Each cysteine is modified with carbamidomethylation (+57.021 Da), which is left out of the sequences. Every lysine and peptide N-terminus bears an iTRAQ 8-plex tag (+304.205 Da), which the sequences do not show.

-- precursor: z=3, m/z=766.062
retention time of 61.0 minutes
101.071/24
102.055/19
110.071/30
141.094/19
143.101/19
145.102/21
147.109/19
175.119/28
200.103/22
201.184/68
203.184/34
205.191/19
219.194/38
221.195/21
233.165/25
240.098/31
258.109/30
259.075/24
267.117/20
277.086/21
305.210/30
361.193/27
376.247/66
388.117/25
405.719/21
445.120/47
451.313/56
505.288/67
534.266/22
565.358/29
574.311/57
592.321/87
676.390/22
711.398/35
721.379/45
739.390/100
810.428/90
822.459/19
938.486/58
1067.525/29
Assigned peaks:
451.313 y1 +K
565.358 y2 +N
822.459 y4 +EQ
376.247 b1 +A
505.288 b2 +E
592.321 b3 +S
739.390 b4 +F
810.428 b5 +A
938.486 b6 +Q
1067.525 b7 +E
676.390 y3-NH3
574.311 b3-H2O
721.379 b4-H2O
711.398 a4
200.103 internal AQ
240.098 internal QE-H2O
258.109 internal QE
259.075 internal EM(ox)-H2O
277.086 internal EM(ox)
101.071 imm Q
102.055 imm E
305.210 cleaved tag
Hits:
1) AESFAQEM(ox)FIEQNK, 99%
Elemental formula: C87[13C]14H158N24[15N]2O32S
Calculated mass: 2295.1667 Da
Bonds covered: 10 of 13
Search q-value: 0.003
Protein match: Shootin-1 (Shtn1, A0MZ67)
Location: 231-244
Neutral mass: 2295.164 Da

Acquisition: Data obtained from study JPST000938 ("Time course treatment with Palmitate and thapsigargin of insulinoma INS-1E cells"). The biological material was derived from Rattus rattus. Protease used: trypsin. Tandem mass spectra were obtained on LTQ Orbitrap Velos by means of HCD fragmentation.